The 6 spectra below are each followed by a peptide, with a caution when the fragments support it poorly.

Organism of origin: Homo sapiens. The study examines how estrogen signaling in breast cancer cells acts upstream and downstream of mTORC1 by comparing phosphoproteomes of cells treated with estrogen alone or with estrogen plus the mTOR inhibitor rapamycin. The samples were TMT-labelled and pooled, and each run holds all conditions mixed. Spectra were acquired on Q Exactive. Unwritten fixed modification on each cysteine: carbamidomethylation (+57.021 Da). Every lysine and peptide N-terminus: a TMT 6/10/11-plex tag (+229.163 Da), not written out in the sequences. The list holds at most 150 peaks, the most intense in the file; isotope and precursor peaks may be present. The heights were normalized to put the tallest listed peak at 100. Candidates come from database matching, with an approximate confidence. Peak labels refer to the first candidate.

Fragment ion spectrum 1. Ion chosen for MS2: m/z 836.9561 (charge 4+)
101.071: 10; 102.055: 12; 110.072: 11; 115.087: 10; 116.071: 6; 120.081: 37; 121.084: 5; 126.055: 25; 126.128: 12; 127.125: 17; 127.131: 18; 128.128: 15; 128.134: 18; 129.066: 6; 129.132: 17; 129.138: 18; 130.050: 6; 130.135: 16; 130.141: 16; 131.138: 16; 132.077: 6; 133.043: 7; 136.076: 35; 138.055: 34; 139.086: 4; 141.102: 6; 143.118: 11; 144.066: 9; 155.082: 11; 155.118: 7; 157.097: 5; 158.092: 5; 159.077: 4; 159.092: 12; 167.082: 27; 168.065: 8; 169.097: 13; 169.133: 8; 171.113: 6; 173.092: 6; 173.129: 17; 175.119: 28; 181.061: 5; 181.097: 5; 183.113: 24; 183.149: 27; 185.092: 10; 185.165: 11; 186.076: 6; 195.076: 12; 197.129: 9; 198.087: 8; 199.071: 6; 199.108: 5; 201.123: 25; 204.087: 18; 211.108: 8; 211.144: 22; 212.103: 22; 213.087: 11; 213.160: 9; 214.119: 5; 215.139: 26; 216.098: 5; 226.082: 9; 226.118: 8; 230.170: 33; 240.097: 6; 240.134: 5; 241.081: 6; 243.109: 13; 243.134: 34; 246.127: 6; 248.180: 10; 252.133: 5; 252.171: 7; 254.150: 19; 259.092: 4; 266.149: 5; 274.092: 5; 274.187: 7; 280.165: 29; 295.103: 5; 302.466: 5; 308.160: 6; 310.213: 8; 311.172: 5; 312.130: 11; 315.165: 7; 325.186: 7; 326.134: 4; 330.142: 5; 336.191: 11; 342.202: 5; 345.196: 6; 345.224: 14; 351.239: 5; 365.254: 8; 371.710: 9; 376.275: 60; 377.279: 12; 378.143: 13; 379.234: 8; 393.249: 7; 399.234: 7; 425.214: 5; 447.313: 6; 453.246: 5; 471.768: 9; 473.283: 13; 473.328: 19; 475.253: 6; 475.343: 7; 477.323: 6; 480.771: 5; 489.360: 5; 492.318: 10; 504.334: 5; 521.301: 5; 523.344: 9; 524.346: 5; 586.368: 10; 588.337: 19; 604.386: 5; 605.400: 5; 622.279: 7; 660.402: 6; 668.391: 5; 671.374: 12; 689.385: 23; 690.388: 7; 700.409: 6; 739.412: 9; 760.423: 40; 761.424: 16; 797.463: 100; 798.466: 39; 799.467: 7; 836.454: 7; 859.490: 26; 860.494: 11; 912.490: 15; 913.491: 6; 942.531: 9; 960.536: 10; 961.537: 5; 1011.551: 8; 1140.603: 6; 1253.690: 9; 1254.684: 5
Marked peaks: -
ID: unidentified

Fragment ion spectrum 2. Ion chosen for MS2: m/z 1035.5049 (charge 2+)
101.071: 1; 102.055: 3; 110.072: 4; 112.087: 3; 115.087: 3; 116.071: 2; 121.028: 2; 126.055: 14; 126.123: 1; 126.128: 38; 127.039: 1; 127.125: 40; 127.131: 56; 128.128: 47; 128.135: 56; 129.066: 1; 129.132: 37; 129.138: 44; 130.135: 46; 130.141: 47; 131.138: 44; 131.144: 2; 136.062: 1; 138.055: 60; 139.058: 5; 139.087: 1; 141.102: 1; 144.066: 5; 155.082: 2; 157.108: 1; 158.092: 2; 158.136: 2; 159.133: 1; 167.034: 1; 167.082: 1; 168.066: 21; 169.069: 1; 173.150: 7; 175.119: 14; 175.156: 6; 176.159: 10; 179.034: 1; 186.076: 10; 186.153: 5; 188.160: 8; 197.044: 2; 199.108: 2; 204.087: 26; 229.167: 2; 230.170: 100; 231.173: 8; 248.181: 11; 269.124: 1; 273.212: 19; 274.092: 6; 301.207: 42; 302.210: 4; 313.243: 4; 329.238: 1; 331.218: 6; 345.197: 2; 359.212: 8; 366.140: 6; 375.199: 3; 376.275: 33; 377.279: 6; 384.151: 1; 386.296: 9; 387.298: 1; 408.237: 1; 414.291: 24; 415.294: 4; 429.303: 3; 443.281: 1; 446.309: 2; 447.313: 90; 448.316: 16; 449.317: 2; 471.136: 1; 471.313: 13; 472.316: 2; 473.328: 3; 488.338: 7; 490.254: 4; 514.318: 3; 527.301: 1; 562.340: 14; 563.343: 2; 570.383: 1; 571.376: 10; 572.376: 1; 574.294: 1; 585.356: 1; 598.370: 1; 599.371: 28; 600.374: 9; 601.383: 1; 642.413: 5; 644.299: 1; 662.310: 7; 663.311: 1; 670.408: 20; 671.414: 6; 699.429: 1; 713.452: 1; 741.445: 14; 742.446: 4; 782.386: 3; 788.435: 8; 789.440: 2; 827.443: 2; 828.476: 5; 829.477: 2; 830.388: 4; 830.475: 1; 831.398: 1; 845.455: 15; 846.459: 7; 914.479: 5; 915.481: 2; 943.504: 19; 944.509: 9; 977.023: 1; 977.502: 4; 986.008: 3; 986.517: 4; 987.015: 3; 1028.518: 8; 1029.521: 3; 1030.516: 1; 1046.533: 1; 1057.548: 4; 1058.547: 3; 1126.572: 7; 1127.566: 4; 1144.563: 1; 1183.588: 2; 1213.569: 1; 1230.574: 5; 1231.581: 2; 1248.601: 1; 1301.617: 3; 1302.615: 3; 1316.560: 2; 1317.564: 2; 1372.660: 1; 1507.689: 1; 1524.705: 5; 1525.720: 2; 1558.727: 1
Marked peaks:
y1: 376.275
y2: 447.313
y3: 562.340
y5: 788.435
y6: 845.455
b1: 301.207
b2: 414.291
b3: 471.313
b4: 599.371
b5: 670.408
b6: 741.445
b7: 828.476
b8: 943.504
b9: 1057.548
y2-H2O: 429.303
y6-H2O: 827.443
y7-H3PO4: 914.479
y8-H3PO4: 1028.518
y10-H3PO4: 1230.574
y11-H3PO4: 1301.617
y12-H3PO4: 1372.660
b10-H3PO4: 1126.572
b11-H3PO4: 1183.588
b14-H3PO4: 1524.705
a1: 273.212
a2: 386.296
a4: 571.376
a5: 642.413
a6: 713.452
prec-H3PO4^2+: 986.008
int(GP): 155.082
imm(Q): 101.071
imm(E): 102.055
intact tag: 230.170
reporter ion: 126.123
reporter ion: 126.128
reporter ion: 127.125
reporter ion: 127.131
reporter ion: 128.128
reporter ion: 128.135
reporter ion: 129.132
reporter ion: 129.138
reporter ion: 130.135
reporter ion: 130.141
reporter ion: 131.138
reporter ion: 131.144
intact tag 13C: 231.173
b1 13C: 302.210
y1 13C: 377.279
a2 13C: 387.298
b2 13C: 415.294
y2 13C: 448.316
y2 13C2: 449.317
b3 13C: 472.316
y3 13C: 563.343
a4 13C: 572.376
b4 13C: 600.374
b4 13C2: 601.383
b5 13C: 671.414
b6 13C: 742.446
y5 13C: 789.440
b7 13C: 829.477
b7 13C2: 830.475
y6 13C: 846.459
y7-H3PO4 13C: 915.481
b8 13C: 944.509
prec-H3PO4^2+ 13C: 986.517
prec-H3PO4^2+ 13C2: 987.015
y8-H3PO4 13C: 1029.521
y8-H3PO4 13C2: 1030.516
b9 13C: 1058.547
b10-H3PO4 13C: 1127.566
y10-H3PO4 13C: 1231.581
y11-H3PO4 13C: 1302.615
b14-H3PO4 13C: 1525.720
ID: ALGQAASDNS(+79.97)GPEDAK via the M+1 peak
Confidence: 0.99
Modifications: phosphorylation on S10

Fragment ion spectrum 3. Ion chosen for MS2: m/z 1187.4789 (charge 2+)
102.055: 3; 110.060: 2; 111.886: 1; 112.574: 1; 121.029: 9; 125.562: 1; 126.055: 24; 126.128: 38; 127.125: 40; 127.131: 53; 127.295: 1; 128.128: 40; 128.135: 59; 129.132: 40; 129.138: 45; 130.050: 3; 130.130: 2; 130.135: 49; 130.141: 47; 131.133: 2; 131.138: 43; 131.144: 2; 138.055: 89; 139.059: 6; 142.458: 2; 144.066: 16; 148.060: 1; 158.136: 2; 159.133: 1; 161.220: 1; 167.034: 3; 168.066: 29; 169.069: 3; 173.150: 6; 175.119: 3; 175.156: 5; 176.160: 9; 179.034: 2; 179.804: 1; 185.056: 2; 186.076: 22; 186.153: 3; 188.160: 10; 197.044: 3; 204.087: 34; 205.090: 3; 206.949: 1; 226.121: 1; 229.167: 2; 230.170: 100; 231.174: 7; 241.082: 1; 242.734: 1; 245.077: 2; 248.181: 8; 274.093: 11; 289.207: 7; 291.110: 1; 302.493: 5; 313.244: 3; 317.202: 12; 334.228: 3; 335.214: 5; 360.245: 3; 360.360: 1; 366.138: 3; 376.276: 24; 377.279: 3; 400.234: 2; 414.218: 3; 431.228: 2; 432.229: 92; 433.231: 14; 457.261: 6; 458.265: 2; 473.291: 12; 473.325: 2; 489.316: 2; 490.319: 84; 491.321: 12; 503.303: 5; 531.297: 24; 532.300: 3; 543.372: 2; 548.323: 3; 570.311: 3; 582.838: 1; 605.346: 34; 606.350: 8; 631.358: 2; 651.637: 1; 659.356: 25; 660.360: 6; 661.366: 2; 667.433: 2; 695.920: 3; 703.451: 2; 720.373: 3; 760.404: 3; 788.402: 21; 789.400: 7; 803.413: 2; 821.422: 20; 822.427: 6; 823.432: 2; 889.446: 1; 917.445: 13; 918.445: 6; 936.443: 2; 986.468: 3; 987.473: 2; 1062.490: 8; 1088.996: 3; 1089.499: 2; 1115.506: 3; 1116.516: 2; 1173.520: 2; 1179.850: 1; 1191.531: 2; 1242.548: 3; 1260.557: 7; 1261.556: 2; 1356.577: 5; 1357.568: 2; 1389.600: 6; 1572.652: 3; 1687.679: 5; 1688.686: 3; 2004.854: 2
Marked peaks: -
ID: unassigned

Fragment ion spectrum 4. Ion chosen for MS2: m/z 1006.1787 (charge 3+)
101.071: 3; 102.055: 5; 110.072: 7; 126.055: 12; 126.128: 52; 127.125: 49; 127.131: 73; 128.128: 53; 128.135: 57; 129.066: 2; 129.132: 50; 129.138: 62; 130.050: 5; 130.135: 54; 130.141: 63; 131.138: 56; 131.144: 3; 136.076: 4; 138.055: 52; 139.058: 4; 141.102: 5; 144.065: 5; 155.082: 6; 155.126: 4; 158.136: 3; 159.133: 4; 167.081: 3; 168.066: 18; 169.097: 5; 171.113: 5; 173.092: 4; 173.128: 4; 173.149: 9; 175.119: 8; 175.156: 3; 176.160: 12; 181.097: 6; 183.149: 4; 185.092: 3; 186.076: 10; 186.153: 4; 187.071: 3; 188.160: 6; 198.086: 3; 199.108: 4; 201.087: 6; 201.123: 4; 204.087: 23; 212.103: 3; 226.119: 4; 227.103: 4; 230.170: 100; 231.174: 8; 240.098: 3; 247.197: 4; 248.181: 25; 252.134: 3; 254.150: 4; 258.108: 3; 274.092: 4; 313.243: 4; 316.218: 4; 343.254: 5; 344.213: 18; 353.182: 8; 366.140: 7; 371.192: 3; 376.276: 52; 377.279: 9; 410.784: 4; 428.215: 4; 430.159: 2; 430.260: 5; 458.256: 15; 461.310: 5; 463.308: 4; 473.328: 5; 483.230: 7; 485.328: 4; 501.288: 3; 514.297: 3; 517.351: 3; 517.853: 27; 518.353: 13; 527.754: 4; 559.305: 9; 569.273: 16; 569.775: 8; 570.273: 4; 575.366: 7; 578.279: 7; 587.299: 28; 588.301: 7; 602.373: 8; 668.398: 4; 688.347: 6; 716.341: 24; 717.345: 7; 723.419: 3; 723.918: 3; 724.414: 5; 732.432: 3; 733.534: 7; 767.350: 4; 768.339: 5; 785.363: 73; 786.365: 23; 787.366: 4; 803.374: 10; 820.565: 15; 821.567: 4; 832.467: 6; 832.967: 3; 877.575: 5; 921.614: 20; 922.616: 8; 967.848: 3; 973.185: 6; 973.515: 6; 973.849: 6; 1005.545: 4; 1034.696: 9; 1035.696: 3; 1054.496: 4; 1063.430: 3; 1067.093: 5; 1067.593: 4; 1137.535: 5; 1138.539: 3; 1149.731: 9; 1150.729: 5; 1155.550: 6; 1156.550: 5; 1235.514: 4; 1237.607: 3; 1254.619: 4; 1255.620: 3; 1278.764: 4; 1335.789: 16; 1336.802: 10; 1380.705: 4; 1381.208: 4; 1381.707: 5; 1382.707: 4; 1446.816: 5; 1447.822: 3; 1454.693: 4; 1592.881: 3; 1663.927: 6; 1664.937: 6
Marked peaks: -
ID: not identified

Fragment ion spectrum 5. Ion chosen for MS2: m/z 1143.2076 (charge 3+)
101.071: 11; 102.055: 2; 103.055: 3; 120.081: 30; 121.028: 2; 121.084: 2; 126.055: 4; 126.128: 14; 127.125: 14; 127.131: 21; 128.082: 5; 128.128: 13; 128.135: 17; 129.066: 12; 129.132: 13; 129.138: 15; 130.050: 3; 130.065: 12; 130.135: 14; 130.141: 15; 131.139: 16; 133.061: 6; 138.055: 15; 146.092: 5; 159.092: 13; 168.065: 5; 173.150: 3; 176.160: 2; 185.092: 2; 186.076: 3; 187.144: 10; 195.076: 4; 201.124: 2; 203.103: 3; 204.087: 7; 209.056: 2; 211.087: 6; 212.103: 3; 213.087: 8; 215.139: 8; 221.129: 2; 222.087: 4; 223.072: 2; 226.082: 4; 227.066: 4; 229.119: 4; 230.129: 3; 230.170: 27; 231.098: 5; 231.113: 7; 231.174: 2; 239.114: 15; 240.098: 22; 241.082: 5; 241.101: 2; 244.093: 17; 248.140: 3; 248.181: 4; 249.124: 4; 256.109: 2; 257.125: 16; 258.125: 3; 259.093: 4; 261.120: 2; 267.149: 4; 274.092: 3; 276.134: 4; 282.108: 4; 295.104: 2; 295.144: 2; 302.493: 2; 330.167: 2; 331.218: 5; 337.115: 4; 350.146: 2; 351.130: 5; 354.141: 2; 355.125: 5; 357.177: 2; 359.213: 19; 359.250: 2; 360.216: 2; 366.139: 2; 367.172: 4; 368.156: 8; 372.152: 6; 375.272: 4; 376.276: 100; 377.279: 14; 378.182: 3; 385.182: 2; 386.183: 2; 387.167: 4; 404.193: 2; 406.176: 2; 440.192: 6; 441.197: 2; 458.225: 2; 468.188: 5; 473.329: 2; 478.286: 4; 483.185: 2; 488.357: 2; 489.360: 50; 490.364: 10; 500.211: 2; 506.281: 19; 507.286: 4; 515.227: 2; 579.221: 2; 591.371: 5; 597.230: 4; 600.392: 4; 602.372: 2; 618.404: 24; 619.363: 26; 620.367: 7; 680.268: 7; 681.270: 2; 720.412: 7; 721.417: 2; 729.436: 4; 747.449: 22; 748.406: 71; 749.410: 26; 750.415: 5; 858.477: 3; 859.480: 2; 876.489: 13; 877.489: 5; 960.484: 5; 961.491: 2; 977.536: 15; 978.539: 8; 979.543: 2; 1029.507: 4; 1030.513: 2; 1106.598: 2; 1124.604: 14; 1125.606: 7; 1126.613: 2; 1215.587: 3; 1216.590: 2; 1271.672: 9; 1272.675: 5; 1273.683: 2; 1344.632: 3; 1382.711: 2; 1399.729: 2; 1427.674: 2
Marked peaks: -
ID: no peptide assigned

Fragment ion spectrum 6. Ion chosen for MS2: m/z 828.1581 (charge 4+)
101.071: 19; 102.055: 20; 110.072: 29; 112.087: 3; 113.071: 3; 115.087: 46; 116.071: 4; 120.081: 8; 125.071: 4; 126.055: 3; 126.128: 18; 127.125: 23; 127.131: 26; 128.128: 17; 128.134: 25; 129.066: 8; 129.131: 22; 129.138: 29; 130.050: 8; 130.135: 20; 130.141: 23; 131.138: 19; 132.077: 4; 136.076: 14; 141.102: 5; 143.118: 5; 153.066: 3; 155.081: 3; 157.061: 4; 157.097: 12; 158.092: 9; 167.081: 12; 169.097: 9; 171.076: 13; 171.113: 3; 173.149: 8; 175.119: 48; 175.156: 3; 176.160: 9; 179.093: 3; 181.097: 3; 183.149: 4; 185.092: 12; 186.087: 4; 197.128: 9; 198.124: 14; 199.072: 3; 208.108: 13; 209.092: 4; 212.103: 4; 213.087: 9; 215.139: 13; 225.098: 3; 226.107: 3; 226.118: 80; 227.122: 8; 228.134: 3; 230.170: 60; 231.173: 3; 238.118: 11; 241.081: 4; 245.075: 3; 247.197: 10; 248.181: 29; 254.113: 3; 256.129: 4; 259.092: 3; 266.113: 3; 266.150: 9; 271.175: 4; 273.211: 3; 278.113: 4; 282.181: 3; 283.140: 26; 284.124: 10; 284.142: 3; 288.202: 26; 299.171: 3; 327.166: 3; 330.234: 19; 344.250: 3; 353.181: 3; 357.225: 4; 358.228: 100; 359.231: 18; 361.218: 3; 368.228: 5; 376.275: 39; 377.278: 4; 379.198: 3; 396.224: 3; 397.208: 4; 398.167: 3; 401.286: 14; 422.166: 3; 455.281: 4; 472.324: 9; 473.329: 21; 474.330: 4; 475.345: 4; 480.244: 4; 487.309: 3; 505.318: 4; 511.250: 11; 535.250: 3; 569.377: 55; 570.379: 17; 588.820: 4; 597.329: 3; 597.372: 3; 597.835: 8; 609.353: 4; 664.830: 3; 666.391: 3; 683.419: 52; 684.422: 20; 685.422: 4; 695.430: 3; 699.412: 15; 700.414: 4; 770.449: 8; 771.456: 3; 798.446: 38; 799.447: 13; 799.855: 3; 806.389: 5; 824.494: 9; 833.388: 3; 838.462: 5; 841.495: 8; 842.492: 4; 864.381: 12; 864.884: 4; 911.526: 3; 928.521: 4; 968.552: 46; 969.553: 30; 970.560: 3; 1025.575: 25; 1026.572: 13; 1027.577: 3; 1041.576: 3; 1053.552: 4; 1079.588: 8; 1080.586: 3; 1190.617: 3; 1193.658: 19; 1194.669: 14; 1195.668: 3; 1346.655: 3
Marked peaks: -
ID: not identified